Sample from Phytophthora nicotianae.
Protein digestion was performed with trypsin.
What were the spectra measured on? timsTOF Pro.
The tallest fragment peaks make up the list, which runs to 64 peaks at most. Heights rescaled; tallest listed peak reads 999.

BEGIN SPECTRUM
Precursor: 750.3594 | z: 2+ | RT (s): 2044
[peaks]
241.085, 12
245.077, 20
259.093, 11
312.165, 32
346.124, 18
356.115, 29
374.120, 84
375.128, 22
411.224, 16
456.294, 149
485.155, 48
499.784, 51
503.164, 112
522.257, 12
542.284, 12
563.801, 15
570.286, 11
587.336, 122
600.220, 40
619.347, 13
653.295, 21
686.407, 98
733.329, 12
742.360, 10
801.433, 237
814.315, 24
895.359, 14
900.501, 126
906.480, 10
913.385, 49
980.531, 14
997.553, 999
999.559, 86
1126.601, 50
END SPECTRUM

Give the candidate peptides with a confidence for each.
1. (ac)-SDEEPVDVMPAIR	99%

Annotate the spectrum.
{"241.085": "internal EE-18", "245.077": "b2", "259.093": "internal EE", "346.124": "a3", "356.115": "b3-18", "374.120": "b3", "411.224": "internal PVDV", "456.294": "y4", "485.155": "b4-18", "503.164": "b4", "563.801": "y10(2+)", "587.336": "y5", "600.220": "b5", "686.407": "y6", "801.433": "y7", "814.315": "b7", "895.359": "b8-18", "900.501": "y8", "913.385": "b8", "980.531": "y9-17", "997.553": "y9", "1126.601": "y10"}

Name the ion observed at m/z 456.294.
It is y4 at m/z 456.294: the last 4 residues (PAIR), charge 1+.

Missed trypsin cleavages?
No missed cleavages.

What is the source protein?
Cytochrome b-c1 complex subunit 6 (AM587_10015410, A0A0W8CPK4), residues 2 to 14; the same sequence is also encoded elsewhere (other genes: 1).